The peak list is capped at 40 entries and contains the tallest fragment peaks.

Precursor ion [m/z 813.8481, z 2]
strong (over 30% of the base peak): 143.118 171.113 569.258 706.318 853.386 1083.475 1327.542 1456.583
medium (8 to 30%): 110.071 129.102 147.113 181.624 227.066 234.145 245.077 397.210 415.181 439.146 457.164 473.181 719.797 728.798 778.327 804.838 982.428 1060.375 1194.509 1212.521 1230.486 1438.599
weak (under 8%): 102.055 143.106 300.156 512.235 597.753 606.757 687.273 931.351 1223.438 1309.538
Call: AVEDETEFHGDYSK
Est. probability: 99%
Elemental formula: C70H99N17O28 | Calculated mass: 1625.6845 Da | Intensity explained: 90% | Backbone bonds with an ion: 13 of 13 | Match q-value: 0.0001 | Stretches of unproven order: none
Marked peaks:
- y1 +K, 147.113
- y2 +S, 234.145
- y3 +Y, 397.210
- y4 +D, 512.235
- y5 +G, 569.258
- y6 +H, 706.318
- y7 +F, 853.386
- y8 +E, 982.428
- y9 +T, 1083.475
- y10 +E, 1212.521
- y10^2, 606.757
- y11 +D, 1327.542
- y12 +E, 1456.583
- y12^2, 728.798
- y13^2 +V, 778.327
- b2 +AV, 171.113
- b3 +E, 300.156
- b4 +D, 415.181
- b11, 1230.486
- y1-18, 129.102
- y10-18, 1194.509
- y10-18^2, 597.753
- y11-18, 1309.538
- y12-18, 1438.599
- y12-18^2, 719.797
- a2, 143.118
- parent-18^2, 804.838
- internal ED-18, 227.066
- internal ED, 245.077
- internal HGDY, 473.181
- Imm-E, 102.055
- Imm-H, 110.071

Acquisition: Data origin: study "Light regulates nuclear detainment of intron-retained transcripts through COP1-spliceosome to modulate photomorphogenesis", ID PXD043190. Source species: Arabidopsis thaliana. Enzymatic digestion was performed using trypsin. How were the spectra acquired? On Orbitrap Fusion, using HCD.